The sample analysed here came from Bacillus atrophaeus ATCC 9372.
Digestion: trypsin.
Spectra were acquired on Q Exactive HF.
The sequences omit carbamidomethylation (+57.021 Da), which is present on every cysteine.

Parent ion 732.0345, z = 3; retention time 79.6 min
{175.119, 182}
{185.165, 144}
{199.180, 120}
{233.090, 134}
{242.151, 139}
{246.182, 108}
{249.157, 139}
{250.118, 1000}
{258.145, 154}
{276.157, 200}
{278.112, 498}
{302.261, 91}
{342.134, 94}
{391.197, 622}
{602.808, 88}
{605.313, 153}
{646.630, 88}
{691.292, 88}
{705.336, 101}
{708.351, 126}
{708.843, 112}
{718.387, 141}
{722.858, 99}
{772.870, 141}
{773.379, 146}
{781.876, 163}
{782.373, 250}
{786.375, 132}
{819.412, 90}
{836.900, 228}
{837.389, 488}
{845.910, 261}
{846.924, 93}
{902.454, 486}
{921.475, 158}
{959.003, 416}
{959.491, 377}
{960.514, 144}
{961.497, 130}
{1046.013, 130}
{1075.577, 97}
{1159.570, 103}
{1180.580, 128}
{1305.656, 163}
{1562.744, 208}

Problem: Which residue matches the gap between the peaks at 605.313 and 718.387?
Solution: The spacing of 113.074 matches leucine or isoleucine (L/I), whose residue mass is 113.084.

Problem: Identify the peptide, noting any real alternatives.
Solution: NYLLQEQTDENKLSEIEK
Certainty: 99%

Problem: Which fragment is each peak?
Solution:
242.151 → LQ internal
250.118 → a2
258.145 → y2-18
276.157 → y2
278.112 → b2
391.197 → b3
602.808 → y10^2+
605.313 → y5
708.351 → y12-18^2+
708.843 → y12-17^2+
718.387 → y6
772.870 → y13-18^2+
773.379 → y13-17^2+
781.876 → y13^2+
782.373 → y13^2+ 13C
786.375 → b13-18^2+
836.900 → y14-18^2+
837.389 → y14-17^2+
845.910 → y14^2+
902.454 → y15^2+
959.003 → y16^2+
1305.656 → y11
1562.744 → y13

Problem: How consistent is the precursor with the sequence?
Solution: The deviation from the calculated m/z of 732.0340 is +0.7 ppm.

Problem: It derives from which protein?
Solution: Acetoin dehydrogenase E1 component TPP-dependent alpha subunit (BATR1942_01640, A0ABN3Z5V3), residues 280 to 297.

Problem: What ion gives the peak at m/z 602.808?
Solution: m/z 602.808 is labelled y10^2+, which refers to the last 10 residues (DENKLSEIEK), charge 2+.